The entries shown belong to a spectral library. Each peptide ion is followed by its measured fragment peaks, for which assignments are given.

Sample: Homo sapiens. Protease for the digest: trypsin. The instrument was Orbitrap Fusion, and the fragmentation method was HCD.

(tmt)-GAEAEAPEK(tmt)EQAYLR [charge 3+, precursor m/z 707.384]
m=110.07 i=6
m=120.08 i=4
m=136.08 i=7 [immonium Y]
m=173.15 i=4
m=173.46 i=45
m=175.12 i=31 [y1]
m=230.17 i=41 [intact tag]
m=248.18 i=19
m=271.18 i=5 [y2-NH3]
m=287.19 i=7 [b1]
m=330.23 i=5 [a2]
m=358.23 i=7 [b2]
m=376.28 i=15
m=434.24 i=4 [y3-NH3]
m=487.27 i=14 [b3]
m=534.29 i=4
m=548.84 i=5
m=556.82 i=4
m=558.31 i=12 [b4]
m=568.83 i=11 [y7++]
m=650.36 i=11 [y5]
m=653.37 i=4
m=658.02 i=4
m=659.36 i=7 [a5]
m=671.88 i=4
m=674.35 i=8
m=674.85 i=59
m=681.88 i=20 [y9++]
m=686.04 i=9
m=686.37 i=19
m=687.35 i=28 [b5]
m=697.85 i=4
m=699.36 i=12
m=699.94 i=7
m=701.38 i=14 [precursor-H2O+++]
m=702.37 i=4
m=703.38 i=6
m=717.40 i=22 [y10++]
m=717.90 i=23 [y10++ 13C]
m=722.40 i=4
m=730.39 i=5 [a6]
m=735.90 i=13 [b10++]
m=758.39 i=24 [b6]
m=779.40 i=4 [y6]
m=799.93 i=11 [b11++]
m=817.44 i=13 [y12++]
m=835.44 i=26 [b12++]
m=881.97 i=6 [y13++]
m=902.98 i=6
m=916.98 i=17 [b13++]
m=945.99 i=17
m=957.47 i=4
m=973.00 i=8
m=973.51 i=21 [b14++]
m=981.51 i=23
m=982.01 i=66
m=982.51 i=100
m=1168.53 i=4
m=1194.59 i=4
m=1255.67 i=5
m=1258.76 i=8
m=1362.76 i=10 [y9]
m=1806.88 i=6
m=1809.89 i=5
Estimated confidence: 99%